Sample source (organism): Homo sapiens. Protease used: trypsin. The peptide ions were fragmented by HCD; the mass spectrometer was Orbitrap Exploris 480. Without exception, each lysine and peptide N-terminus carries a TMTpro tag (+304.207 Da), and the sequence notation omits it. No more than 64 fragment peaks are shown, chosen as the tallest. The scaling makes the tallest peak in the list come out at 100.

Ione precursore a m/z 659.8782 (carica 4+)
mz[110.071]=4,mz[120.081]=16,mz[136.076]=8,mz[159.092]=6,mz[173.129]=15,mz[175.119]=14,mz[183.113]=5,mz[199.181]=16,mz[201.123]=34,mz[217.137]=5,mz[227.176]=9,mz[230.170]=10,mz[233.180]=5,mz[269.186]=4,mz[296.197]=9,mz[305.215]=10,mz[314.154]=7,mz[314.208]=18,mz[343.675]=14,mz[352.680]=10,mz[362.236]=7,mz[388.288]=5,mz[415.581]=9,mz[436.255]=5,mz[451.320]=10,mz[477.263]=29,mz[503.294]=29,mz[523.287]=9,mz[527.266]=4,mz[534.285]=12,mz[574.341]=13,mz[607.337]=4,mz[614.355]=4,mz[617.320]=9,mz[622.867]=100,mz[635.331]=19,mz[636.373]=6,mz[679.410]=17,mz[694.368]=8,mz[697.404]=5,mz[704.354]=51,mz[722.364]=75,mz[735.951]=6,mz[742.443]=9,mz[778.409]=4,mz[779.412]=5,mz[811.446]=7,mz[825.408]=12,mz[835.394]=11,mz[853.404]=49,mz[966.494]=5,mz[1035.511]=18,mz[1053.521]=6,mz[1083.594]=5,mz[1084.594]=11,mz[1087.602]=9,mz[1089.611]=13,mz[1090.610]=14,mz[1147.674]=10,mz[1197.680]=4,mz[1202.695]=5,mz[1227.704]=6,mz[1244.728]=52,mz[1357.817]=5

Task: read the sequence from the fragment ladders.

The precursor m/z of 659.8782 at charge 4+ translates to a neutral mass of 2635.484 Da.

y ladder as read from the C-terminus, with water plus a proton (19.018) as the base:
y1 175.119: +156.101 = R
y? 503.294: +328.175 = residues not identified by this step
y? 1147.674: +644.380 = residues not identified by this step
y? 1244.728: +97.054 = P
y? 1357.817: +113.089 = L/I
MH+ exceeds the last y ion by 1278.67, corresponding to residues not identified by this step

b series, read from the N-terminus, starting from a proton (1.007):
b1 362.236: +361.229 = G with the terminal +304.21
b2 477.263: +115.027 = maybe D
b3 534.285: +57.022 = G
b4 635.331: +101.046 = T
b5 722.364: +87.033 = S
b6 853.404: +131.040 = M
b7 966.494: +113.090 = L/I
b8 1053.521: +87.027 = S

The complement of y 1357.817 lies 226.16 from b 1053.521: maybe L/I + L/I

These singly charged ions give only part of the sequence: G[115.027]GTSMLS[226.16]LP[644.380][328.175]R. L is written for L/I.

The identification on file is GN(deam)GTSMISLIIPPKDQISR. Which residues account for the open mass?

115.027: N(deam), 115.027 by calculation
226.16: LI, 226.168 by calculation
644.380: PK(tmtpro)D, 644.382 by calculation
328.175: QIS, 328.175 by calculation
The peptide's calculated mass is 2635.486 Da.

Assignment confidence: 0.99
Assignments:
173.13,internal IS-CO
175.12,y1
183.11,internal IS-H2O
199.18,internal LI-CO
201.12,internal IS
227.18,internal LI
296.20,internal ISL-H2O
305.22,cleaved tag
314.21,internal ISL
362.24,b1
415.58,y8(3+)
477.26,b2
503.29,y4
534.29,b3
574.34,y7(2+)
607.34,a4
614.36,y8-NH3(2+)
617.32,b4-H2O
622.87,y8(2+)
635.33,b4
679.41,y9(2+)
694.37,a5
704.35,b5-H2O
722.36,b5
735.95,y10(2+)
742.44,internal PPKD
825.41,a6
835.39,b6-H2O
853.40,b6
966.49,b7
1035.51,b8-H2O
1053.52,b8
1147.67,y7
1227.70,y8-NH3
1244.73,y8
1357.82,y9